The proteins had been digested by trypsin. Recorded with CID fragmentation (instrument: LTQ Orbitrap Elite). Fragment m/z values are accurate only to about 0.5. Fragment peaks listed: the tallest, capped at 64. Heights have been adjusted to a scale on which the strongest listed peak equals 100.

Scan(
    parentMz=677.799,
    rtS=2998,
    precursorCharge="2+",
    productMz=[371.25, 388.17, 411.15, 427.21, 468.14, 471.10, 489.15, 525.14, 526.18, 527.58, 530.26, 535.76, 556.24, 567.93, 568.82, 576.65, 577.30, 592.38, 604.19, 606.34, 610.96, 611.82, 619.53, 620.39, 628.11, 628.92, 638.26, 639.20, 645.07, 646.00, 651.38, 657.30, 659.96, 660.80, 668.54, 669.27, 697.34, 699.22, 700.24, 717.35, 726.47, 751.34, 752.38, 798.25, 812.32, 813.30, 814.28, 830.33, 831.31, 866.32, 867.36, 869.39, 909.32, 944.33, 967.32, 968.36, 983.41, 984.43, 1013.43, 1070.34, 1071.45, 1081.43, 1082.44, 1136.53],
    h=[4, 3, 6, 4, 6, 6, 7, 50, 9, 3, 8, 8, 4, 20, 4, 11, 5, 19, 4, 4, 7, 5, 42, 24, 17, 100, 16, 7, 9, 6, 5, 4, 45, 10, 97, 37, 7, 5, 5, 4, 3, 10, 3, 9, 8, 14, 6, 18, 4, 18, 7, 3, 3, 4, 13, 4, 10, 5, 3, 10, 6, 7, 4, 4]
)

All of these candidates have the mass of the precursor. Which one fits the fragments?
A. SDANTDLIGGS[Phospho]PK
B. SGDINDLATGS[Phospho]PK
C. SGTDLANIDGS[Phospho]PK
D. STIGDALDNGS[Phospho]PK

A fits best.

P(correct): 99%
Annotation: b4 = 388.17; y3 = 411.15; y5-98 = 427.21; y4 = 468.14; b5-18 = 471.10; b5 = 489.15; y5 = 525.14; y5 iso1 = 526.18; y11-18(2+) = 567.93; y11(2+) = 576.65; b6 = 604.19; prec-98(2+) = 628.92; y6 = 638.26; y6 iso1 = 639.20; prec-18(2+) = 668.54; b7-18 = 699.22; b7 = 717.35; y7 = 751.34; y7 iso1 = 752.38; b8-18 = 812.32; b8-17 = 813.30; b8-17 iso1 = 814.28; b8 = 830.33; b8 iso1 = 831.31; y8 = 866.32; y8 iso1 = 867.36; b10 = 944.33; y9 = 967.32; y9 iso1 = 968.36; y10-98 = 983.41; y10-98 iso1 = 984.43; b11-98 = 1013.43; y10 = 1081.43; y10 iso1 = 1082.44